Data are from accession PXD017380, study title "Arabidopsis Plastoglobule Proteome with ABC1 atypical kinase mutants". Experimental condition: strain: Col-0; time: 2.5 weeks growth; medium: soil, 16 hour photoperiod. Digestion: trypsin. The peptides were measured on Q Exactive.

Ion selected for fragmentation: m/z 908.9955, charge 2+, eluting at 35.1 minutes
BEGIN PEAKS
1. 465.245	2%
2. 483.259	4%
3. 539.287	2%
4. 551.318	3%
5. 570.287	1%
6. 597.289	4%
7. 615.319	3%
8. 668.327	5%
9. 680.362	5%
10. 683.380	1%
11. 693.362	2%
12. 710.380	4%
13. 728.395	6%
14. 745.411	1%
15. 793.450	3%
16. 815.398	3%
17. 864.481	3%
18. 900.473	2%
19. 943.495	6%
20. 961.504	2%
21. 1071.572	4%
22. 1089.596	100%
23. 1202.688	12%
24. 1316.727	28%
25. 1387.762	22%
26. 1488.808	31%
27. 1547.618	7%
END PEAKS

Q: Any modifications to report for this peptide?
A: No, none to report.

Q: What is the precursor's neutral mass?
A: Applying (m/z − 1.00728) × 2 yields 1815.976 Da.

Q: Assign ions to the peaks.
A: y9 (1089.60), y13 (1488.81), y11 (1316.73), y12 (1387.76), y10 (1202.69), b8 (728.40), y5 (680.36), int(PQAIEE) (668.33), b8-H2O (710.38), y9-H2O (1071.57), b6-H2O (483.26), b7 (615.32), y4 (551.32), y6 (793.45), y7 (864.48), int(PQAIE) (539.29), parent-NH3²⁺ (900.47)

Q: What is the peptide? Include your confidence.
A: AGTVTANIPQAIEEFKK
Match probability: 0.99
Next best: n/a